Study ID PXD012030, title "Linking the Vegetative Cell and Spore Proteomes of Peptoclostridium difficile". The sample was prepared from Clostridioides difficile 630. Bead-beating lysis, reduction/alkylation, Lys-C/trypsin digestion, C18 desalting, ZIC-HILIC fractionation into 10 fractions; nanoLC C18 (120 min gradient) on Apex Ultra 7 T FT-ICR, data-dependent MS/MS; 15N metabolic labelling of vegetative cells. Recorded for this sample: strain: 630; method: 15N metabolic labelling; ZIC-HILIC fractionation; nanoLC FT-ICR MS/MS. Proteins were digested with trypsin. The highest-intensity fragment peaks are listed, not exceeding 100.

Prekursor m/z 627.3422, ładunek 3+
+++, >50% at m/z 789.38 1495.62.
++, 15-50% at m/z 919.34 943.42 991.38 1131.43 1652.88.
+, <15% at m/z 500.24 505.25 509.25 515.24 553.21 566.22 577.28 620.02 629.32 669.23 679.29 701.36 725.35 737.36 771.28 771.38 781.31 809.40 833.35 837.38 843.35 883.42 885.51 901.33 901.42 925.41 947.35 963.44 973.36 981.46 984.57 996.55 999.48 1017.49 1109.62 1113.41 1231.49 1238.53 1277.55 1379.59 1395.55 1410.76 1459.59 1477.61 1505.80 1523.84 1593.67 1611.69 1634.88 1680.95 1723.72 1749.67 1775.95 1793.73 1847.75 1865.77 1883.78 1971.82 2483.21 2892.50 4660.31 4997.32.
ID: NIELSDVILHKDENIK (0.90)
Modified residues: none | Elemental formula: C82H138N22O28 | Theoretical neutral mass: 1879.0051 Da | Precursor mass error: -0.2 ppm | Backbone bonds with an ion: 5 of 15 | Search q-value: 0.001 | From protein: Phage protein (CD630_09760, Q183Y1) | Taxon: Clostridioides difficile | Neutral mass: 1879.005 Da | Order not fixed by the main ion series: N1-I2, S5-V7, L9-K16
Matched peaks:
996.55 → y8+
1109.62 → y9+
1410.76 → y12+
1523.84 → y13+
1634.88 → y14-H2O+
1652.88 → y14+